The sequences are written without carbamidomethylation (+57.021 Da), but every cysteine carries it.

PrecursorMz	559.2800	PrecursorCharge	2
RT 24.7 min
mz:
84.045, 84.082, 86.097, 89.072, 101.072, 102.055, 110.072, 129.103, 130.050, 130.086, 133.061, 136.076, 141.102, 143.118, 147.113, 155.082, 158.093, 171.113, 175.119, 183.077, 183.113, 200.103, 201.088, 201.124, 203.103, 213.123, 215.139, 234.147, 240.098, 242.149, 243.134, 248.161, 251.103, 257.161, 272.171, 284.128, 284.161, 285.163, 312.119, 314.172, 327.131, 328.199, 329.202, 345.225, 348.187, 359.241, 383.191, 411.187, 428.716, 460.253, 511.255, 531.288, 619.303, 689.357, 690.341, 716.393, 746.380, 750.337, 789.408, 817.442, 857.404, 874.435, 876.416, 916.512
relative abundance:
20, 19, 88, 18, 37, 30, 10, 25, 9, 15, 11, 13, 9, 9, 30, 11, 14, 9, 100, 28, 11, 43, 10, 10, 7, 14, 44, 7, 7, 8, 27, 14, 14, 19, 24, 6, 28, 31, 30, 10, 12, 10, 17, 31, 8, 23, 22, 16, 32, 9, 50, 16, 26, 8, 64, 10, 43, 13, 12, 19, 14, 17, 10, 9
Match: LEQGGTADGLR as its M+1 isotope
Match probability: 85%
Not ruled out: nothing close
Modifications: none | Calculated monoisotopic mass: 1115.5571 Da | Explained intensity: 41% | Protein: U4/U6.U5 tri-snRNP-associated protein 1 (SART1, O43290) | Protein positions: 351-361 | Organism: Homo sapiens | Order taken from the database: L1-E2, G5-T6, G9-L10
Explained peaks: y1 at 175.12, y3 at 345.23, y4 at 460.25, y5 at 531.29, y7 at 689.36, y8 at 746.38, y9 at 874.44, b2 at 243.13, y1-NH3 at 158.09, y3-NH3 at 328.20, y9-NH3 at 857.40, y9-H2O 2+ at 428.72, b4-NH3 at 411.19, a2 at 215.14, immonium E-H2O at 84.05, immonium L/I at 86.10, immonium Q at 101.07, immonium E at 102.06

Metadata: Species of origin: Homo sapiens. Sample details: material: erythroid cells differentiated from umbilical cord blood; fraction: SCX fraction 1; method: label-free, Q Exactive. Digestion was done with trypsin. The data were collected using HCD fragmentation.